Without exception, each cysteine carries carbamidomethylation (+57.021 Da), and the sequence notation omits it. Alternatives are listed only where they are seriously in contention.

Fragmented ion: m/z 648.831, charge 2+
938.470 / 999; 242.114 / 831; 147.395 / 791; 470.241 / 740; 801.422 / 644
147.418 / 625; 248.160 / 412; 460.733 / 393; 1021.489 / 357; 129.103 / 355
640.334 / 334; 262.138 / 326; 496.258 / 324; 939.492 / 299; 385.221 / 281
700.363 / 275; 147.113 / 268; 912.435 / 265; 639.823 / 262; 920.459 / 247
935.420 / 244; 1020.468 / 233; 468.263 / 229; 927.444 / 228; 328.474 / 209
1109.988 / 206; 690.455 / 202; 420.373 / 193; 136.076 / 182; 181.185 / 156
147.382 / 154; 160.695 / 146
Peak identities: 938.470 = y8; 242.114 = b3-H2O; 801.422 = y7; 248.160 = y2; 460.733 = y8-H2O^2; 129.103 = y1-H2O; 496.258 = b5; 385.221 = y3; 700.363 = y6; 147.113 = y1; 912.435 = b9; 639.823 = precursor-H2O^2; 920.459 = y8-H2O
Proposed peptide: ASTVHTTVDHTK
How sure: almost certain
Mods: none | Share of listed intensity explained: 49% | Backbone bonds with an ion: 6 of 11 | Source protein: Perilipin-4-like isoform X1 (LOC113502218, A0A7E5WFK9) | Position in protein: 686-697 | Species: Trichoplusia ni | Peptide ends: one end was not made by the enzyme

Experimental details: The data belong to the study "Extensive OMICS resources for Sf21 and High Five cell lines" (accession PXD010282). Organisms in this study: Spodoptera frugiperda and Trichoplusia ni. Experimental condition: strain: High Five; material: cells; extract: tryptic peptides, high pH reversed-phase prefractionated; method: MaxQuant Andromeda peak list, HCD FTMS. The digesting enzyme was trypsin. Note that fragments of known charge are reported as if singly charged.